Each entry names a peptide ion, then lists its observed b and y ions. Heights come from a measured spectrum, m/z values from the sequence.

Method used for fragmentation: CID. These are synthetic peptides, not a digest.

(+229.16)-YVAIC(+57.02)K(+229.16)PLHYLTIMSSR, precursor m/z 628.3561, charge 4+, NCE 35
349.183  40 y3, 393.234  10 b1, 480.223  180 y4, 492.302  30 b2, 514.307  999 b9 3+, 554.284  100 y9 2+,
558.990  190 y12 3+, 563.339  70 b3, 568.662  769 b10 3+, 593.308  150 y5, 597.359  549 b6 2+, 606.356  410 b11 3+,
610.826  30 y10 2+, 612.334  90 y13 3+, 640.039  60 b12 3+, 645.886  20 b7 2+, 650.029  20 y14 3+, 659.353  30 y11 2+,
676.423  50 b4, 677.734  50 b13 3+, 694.355  450 y6, 702.428  659 b8 2+, 721.414  50 b14 3+, 750.425  20 b15 3+,
770.957  320 b9 2+, 779.435  20 b16 3+, 807.439  350 y7, 836.454  20 b5, 837.982  30 y12 2+, 852.489  30 b10 2+,
909.031  20 b11 2+, 917.997  10 y13 2+, 970.503  190 y8, 1107.562  30 y9, 1317.698  10 y11

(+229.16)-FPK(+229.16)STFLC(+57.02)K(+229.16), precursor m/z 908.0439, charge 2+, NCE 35
376.276  60 y1, 377.239  130 b1, 536.306  90 y2, 640.394  10 b7 2+, 649.390  50 y3, 671.402  10 y7 2+,
719.928  999 y8 2+, 796.459  30 y4, 831.549  140 b3, 897.507  30 y5, 918.581  20 b4, 984.539  70 y6,
1019.629  10 b5, 1166.697  40 b6, 1279.781  70 b7, 1438.849  370 y8, 1439.812  280 b8

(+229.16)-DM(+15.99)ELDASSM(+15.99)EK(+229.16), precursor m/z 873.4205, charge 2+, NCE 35
345.197  182 b1, 376.276  272 y1, 621.275  182 b3, 734.359  182 b4, 826.418  182 y5, 849.386  999 b5,
897.455  908 y6, 1012.482  91 y7, 1125.566  91 y8, 1370.565  182 b10, 1401.644  91 y10

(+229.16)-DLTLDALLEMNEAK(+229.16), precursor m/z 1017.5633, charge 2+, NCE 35
345.197  130 b1, 376.276  100 y1, 447.313  150 y2, 458.281  90 b2, 559.329  150 b3, 576.355  60 y3,
672.413  120 b4, 690.398  160 y4, 787.440  999 b5, 788.926  180 y12 2+, 821.439  340 y5, 858.477  340 b6,
950.481  370 y6, 971.561  450 b7, 1063.566  380 y7, 1084.645  280 b8, 1176.650  220 y8, 1213.688  290 b9,
1247.687  869 y9, 1344.728  110 b10, 1362.714  280 y10, 1458.771  60 b11, 1475.798  130 y11, 1576.845  120 y12,
1587.814  120 b12, 1658.851  90 b13, 1689.929  100 y13

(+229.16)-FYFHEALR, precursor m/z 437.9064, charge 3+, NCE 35
175.119  70 y1, 288.203  50 y2, 313.174  470 y5 2+, 359.240  430 y3, 377.239  40 b1, 386.709  30 y6 2+,
412.718  519 b4 2+, 468.240  20 y7 2+, 477.240  270 b5 2+, 488.283  999 y4, 512.758  210 b6 2+, 540.302  280 b2,
569.300  30 b7 2+, 625.342  200 y5, 687.370  749 b3, 824.429  10 b4

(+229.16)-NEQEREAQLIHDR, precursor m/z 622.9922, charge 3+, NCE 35
175.119  20 y1, 290.146  10 y2, 344.213  20 b1, 427.205  40 y3, 443.733  50 b5 2+, 473.256  80 b2,
491.259  10 y8 2+, 508.254  30 b6 2+, 540.289  50 y4, 543.773  20 b7 2+, 569.310  180 y9 2+, 601.314  140 b3,
607.802  80 b8 2+, 653.373  40 y5, 664.344  160 b9 2+, 697.860  90 y11 2+, 720.886  210 b10 2+, 730.357  80 b4,
762.382  20 y12 2+, 781.432  40 y6, 789.415  70 b11 2+, 846.929  999 b12 2+, 852.469  40 y7, 981.511  30 y8,
1440.764  20 b10

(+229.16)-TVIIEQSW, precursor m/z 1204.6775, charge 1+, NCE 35
430.286  250 b2, 543.370  559 b3, 656.454  549 b4, 775.398  10 y6, 785.497  829 b5, 913.556  999 b6,
1000.588  959 b7

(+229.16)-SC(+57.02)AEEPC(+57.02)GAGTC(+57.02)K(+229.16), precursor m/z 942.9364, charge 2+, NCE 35
317.202  50 b1, 376.276  50 y1, 477.233  100 b2, 536.306  80 y2, 548.270  100 b3, 637.354  50 y3,
677.313  420 b4, 694.376  200 y4, 765.413  50 y5, 806.355  919 b5, 822.434  160 y6, 903.408  60 b6,
982.465  60 y7, 1063.439  60 b7, 1079.518  999 y8, 1120.460  40 b8, 1191.497  170 b9, 1208.560  130 y9,
1248.519  40 b10, 1337.603  70 y10, 1349.566  10 b11, 1408.640  50 y11, 1509.597  30 b12, 1568.670  40 y12

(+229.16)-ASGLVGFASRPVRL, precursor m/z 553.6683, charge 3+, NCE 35
301.207  77 b1, 399.751  77 y7 2+, 484.324  538 y4, 501.796  154 y9 2+, 558.345  922 b4, 588.340  307 b10 2+,
636.383  154 y12 2+, 657.413  461 b5, 679.899  384 y13 2+, 686.401  538 b12 2+, 714.435  999 b6, 861.503  154 b7

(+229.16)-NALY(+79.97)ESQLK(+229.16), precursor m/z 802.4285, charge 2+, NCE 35
344.213  769 b1, 376.276  999 y1, 415.250  849 b2, 489.360  599 y2, 528.334  609 b3, 617.418  240 y3,
630.826  10 y8 2+, 704.450  839 y4, 771.364  450 b4, 833.493  370 y5, 900.407  689 b5, 987.439  70 b6,
1076.523  579 y6, 1115.497  370 b7, 1189.607  799 y7, 1228.581  769 b8, 1260.644  619 y8

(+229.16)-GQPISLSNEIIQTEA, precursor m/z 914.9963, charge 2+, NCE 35
320.145  75 y3, 415.250  300 b2, 448.204  225 y4, 561.288  250 y5, 625.387  674 b4, 674.372  200 y6,
712.419  275 b5, 803.415  100 y7, 825.503  974 b6, 1004.490  325 y9, 1026.578  100 b8, 1117.573  75 y10,
1155.621  350 b9, 1204.606  375 y11, 1268.705  749 b10, 1381.789  999 b11, 1414.742  250 y13, 1509.847  325 b12,
1610.895  25 b13

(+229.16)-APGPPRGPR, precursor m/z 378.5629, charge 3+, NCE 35
175.119  220 y1, 243.151  20 y4 2+, 272.172  220 y2, 291.677  40 y5 2+, 301.207  250 b1, 329.193  150 y3,
340.204  140 y6 2+, 368.714  200 y7 2+, 398.260  30 b2, 403.248  80 b6 2+, 417.241  559 y8 2+, 431.758  90 b7 2+,
455.282  999 b3, 480.285  220 b8 2+, 485.294  160 y4, 552.334  20 b4, 582.347  70 y5